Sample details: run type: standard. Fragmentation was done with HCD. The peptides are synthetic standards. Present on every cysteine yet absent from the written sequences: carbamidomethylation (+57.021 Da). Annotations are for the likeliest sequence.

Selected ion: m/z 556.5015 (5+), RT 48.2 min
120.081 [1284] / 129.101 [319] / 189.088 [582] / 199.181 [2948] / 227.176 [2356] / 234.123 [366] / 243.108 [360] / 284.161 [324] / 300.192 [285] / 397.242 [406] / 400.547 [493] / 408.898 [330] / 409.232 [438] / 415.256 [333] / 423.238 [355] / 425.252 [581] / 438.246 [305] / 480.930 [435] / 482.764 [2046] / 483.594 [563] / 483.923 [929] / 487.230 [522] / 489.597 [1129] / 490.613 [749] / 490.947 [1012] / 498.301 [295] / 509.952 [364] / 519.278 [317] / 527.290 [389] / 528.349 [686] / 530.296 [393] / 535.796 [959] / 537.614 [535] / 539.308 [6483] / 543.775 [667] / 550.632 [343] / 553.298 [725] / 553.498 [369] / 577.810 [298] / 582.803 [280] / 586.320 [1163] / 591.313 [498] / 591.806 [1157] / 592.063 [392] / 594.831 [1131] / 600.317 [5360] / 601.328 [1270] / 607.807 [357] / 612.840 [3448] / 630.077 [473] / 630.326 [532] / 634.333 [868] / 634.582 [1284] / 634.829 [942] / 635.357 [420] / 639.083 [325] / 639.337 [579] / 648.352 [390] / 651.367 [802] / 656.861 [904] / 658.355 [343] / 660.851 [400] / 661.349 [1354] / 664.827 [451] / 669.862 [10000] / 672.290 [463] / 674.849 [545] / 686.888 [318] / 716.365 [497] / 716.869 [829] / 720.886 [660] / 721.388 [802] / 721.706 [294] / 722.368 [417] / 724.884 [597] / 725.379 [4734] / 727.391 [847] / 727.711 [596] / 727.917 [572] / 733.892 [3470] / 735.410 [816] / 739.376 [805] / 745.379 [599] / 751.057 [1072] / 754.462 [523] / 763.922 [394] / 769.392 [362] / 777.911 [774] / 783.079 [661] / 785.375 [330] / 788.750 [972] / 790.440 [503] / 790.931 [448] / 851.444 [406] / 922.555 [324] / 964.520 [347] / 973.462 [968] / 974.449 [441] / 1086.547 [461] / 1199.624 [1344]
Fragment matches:
498.301	y4
635.357	y5
425.252	y7^2
964.520	y8
482.764	y8^2
539.308	y9^2
612.840	y10^2
408.898	y10^3
669.862	y11^2
733.892	y12^2
489.597	y12^3
790.440	y13^2
527.290	y13^3
751.057	y19^3
788.750	y20^3
227.176	b2
415.256	b4
535.796	b10^2
1199.624	b11
600.317	b11^2
656.861	b12^2
720.886	b13^2
777.911	b14^2
851.444	b15^2
129.101	y1-H2O
530.296	y9-H2O^2
660.851	y11-H2O^2
661.349	y11-NH3^2
724.884	y12-H2O^2
725.379	y12-NH3^2
397.242	b4-H2O
591.313	b11-H2O^2
591.806	b11-NH3^2
648.352	b12-NH3^2
769.392	b14-NH3^2
199.181	a2
189.088	int(ST)
243.108	int(QN)
120.081	imm F
409.232	y10^3 iso1
721.388	b13^2 iso1
ID: IISTLANKNDEIQNFIDTLHHTLK - secure, 99%
Chemical formula: C123H200N34O39
Monoisotopic mass: 2777.4712 Da
Mass error: -0.0 ppm
Share of listed intensity explained: 64%
Cleavages seen: 13 of 23
Neutral mass: 2777.471 Da